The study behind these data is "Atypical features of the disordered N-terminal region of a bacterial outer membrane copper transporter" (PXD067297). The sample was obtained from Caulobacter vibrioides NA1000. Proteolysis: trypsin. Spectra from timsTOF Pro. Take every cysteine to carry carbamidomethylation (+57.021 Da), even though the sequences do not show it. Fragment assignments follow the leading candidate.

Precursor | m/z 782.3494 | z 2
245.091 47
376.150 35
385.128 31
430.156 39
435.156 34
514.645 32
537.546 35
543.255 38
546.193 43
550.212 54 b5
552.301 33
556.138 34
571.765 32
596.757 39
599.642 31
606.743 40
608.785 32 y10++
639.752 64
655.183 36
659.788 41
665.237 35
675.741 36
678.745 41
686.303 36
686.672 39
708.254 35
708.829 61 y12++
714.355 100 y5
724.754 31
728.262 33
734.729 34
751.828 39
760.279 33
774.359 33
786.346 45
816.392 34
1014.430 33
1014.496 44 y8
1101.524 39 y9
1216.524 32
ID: FAEDSAQTYQFTR (tentative, 55%)
Observed mass: 1562.684 Da